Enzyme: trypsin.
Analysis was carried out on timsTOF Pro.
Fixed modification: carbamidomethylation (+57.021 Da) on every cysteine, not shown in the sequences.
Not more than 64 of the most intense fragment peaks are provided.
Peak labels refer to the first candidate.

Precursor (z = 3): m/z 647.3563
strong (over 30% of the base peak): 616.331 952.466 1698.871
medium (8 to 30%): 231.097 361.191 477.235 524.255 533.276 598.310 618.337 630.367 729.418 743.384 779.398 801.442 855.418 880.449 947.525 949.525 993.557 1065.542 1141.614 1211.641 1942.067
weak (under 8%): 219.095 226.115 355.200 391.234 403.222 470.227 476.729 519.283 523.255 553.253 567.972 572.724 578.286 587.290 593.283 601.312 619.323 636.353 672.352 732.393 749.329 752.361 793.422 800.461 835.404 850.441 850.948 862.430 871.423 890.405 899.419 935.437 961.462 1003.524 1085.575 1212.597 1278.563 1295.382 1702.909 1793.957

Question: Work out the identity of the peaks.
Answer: y4 = 519.283, y5 +P = 616.331, y6 +I = 729.418, y7 +A = 800.461, y8 +F = 947.525, y15 = 1698.871, b6 = 630.367, b7 +Y = 793.422, b8 +S = 880.449, b9 +L = 993.557, b11 +FA = 1211.641, b16 = 1793.957, y5-H2O = 598.310, b8-H2O = 862.430, internal PEK = 355.200, internal PEKD = 470.227

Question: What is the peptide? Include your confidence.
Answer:
- KIPAGYYSLFAIPEKDK [99%]

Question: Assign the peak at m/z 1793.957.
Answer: The ion b16 accounts for m/z 1793.957: the first 16 residues (KIPAGYYSLFAIPEKD), charge 1+.

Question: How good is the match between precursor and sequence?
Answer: theoretical_mz=647.3558; error=+0.8 ppm.

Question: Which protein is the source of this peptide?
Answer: DUF2911 domain-containing protein (Fjoh_4199, A5FC63), residues 102 to 118.

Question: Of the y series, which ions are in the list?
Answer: y4, y5, y6, y7, y8 and y15.